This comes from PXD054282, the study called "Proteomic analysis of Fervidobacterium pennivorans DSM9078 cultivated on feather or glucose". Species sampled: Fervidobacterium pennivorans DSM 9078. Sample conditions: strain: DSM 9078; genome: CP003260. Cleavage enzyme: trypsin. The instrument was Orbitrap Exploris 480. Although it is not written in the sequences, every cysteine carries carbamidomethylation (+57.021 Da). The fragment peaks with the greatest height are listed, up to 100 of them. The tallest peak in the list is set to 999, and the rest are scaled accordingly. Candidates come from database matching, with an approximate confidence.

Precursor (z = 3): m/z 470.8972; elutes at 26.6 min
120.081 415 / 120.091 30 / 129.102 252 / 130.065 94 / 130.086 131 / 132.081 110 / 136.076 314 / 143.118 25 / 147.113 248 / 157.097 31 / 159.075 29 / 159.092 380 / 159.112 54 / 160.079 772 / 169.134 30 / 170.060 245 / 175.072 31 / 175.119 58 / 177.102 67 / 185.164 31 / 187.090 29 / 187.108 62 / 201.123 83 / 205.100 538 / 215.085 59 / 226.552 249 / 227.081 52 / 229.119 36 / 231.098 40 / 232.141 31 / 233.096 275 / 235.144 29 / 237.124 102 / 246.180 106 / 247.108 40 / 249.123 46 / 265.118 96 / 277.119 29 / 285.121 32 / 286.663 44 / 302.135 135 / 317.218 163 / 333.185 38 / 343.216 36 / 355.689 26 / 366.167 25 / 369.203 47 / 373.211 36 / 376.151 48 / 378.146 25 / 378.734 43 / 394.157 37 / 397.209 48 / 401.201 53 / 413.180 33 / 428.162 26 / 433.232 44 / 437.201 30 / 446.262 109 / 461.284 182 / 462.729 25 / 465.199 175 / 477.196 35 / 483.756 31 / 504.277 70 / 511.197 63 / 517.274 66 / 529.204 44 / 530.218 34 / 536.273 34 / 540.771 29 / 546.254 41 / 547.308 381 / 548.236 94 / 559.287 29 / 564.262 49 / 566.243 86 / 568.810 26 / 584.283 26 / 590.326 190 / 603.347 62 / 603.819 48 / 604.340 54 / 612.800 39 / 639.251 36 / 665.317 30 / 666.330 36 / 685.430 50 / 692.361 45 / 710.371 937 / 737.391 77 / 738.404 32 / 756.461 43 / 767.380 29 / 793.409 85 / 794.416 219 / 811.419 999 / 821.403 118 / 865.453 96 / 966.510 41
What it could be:
1. WGSGGTAGFEGTRK [0.99]
Modifications: none | Calculated mass: 1409.6688 Da | Intensity explained: 22% | Bonds covered: 10 of 13 | Source protein: Small ribosomal subunit protein uS11 (rpsK, H9UD71) | Protein positions: 44-57 | Taxon: Fervidobacterium pennivorans | Stretches of unproven order: G11-R13
Identified fragments:
- 120.08: imm. F
- 129.10: y1-H2O
- 130.09: y1-NH3
- 147.11: y1
- 159.09: imm. W
- 286.66: y5-H2O²⁺
- 369.20: y6²⁺
- 433.23: y8²⁺
- 461.28: y4
- 483.76: y9²⁺
- 540.77: y11²⁺
- 584.28: y12²⁺
- 590.33: y5
- 612.80: y13²⁺
- 737.39: y6
- 794.42: y7
- 865.45: y8
- 966.51: y9